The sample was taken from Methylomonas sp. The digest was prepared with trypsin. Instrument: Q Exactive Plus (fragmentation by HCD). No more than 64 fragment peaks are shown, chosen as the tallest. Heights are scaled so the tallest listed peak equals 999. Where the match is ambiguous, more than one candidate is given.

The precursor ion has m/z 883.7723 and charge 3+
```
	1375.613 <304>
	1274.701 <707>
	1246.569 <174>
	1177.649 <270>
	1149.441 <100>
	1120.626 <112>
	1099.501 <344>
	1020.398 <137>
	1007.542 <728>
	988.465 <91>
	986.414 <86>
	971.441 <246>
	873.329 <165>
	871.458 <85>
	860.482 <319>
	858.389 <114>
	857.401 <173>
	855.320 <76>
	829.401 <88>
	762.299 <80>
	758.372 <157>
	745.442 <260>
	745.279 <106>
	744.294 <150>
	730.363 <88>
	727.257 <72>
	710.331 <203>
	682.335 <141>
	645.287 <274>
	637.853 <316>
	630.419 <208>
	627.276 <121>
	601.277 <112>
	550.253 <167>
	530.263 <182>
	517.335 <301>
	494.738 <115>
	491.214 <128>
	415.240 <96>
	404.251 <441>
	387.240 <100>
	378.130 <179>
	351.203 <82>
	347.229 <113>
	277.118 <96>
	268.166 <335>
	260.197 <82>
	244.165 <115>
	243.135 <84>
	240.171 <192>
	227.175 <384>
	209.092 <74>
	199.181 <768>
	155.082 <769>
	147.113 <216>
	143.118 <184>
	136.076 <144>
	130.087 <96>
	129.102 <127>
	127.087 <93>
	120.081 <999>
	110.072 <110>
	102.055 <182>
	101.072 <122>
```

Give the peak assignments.
120.081 F immonium
155.082 PG internal
199.181 a2
1007.542 y9
1274.701 y12
404.251 y4
227.175 b2
1099.501 b9
268.166 PGI internal
637.853 y12(2+)
1375.613 b11
517.335 y5
645.287 PGIFDD internal
1177.649 y11
745.442 y7
971.441 b8
147.113 y1
630.419 y6
710.331 b6
102.055 E immonium
530.263 PGIFD internal
378.130 FDD internal
1246.569 b10
857.401 b7
550.253 b9(2+)
682.335 a6
491.214 IFDD internal
129.102 y1-H2O
101.072 Q immonium
347.229 y3
1120.626 y10
110.072 H immonium
277.118 FE internal
130.087 y1-NH3
127.087 PG-CO internal
829.401 a7
243.135 LE internal
260.197 y2

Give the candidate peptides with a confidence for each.
LLEC[Carbamidomethyl]GHFNQFEPGIFDDIIGSIK (0.99)

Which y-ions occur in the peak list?
y1, y2, y3, y4, y5, y6, y7, y9, y10, y11 and y12.